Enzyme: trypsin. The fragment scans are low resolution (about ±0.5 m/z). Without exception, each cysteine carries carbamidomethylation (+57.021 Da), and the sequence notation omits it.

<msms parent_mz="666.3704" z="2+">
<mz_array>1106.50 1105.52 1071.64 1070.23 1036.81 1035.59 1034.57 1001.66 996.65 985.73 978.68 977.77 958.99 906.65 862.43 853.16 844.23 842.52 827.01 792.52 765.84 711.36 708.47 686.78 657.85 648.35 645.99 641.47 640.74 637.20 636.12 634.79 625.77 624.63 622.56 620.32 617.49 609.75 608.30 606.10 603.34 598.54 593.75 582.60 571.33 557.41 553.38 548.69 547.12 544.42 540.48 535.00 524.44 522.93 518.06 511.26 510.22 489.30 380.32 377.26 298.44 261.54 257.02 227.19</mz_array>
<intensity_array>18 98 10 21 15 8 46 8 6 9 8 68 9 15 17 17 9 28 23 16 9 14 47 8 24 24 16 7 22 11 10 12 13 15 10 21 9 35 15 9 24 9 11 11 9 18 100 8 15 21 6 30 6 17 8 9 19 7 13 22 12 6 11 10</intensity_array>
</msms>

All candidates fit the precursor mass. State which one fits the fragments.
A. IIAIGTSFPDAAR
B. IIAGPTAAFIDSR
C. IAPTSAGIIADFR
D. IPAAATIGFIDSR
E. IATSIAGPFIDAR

The peptide is IIAGPTAAFIDSR (B). How many b and y ions does each candidate match? 7 for A, 15 for B, 4 for C, 5 for D and 3 for E.

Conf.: 99%
Fragment annotation: 227.19 -> b2, 377.26 -> y3, 489.30 -> y9^2, 553.38 -> b6, 609.75 -> y12^2, 620.32 -> y5-NH3, 708.47 -> y6, 842.52 -> b9, 977.77 -> y9, 978.68 -> y9 isotope, 1034.57 -> y10, 1035.59 -> y10 isotope, 1105.52 -> y11, 1106.50 -> y11 isotope